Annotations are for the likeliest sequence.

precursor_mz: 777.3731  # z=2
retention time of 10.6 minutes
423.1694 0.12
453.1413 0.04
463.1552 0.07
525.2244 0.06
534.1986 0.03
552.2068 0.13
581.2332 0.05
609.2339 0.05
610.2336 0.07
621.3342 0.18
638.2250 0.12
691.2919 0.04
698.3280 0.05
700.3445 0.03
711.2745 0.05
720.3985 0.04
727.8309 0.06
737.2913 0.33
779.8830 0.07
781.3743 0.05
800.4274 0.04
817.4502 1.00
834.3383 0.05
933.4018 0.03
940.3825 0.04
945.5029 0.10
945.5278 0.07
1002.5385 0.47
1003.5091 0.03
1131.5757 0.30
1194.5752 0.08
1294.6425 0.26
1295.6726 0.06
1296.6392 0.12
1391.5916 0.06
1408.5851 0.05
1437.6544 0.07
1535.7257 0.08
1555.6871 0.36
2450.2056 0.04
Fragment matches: 423.1694 [b3]; 453.1413 [int(C[+57.0215]YE)]; 534.1986 [b4-H2O]; 552.2068 [b4]; 581.2332 [a5]; 609.2339 [b5]; 621.3342 [y5]; 720.3985 [y6]; 727.8309 [y12(2+)]; 737.2913 [b6]; 800.4274 [y7-NH3]; 817.4502 [y7]; 834.3383 [b7]; 933.4018 [b8]; 945.5029 [y8]; 1002.5385 [y9]; 1131.5757 [y10]; 1294.6425 [y11]; 1437.6544 [y12-NH3]
Matches:
  VC[+57.0215]YEGQPVGEFIR (prob. 99%)
Formula: C69H104N18O21S
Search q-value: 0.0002
Organism: Mus musculus
Residues whose order the peaks leave open: G9-R13

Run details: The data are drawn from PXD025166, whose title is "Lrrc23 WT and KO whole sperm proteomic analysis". The sample was prepared from Mus musculus. Sample details: material: sperm; genotype: wild type; extract: urea lysate, trypsin digest. Protein digestion was performed with trypsin. Instrument for these spectra: timsTOF Pro.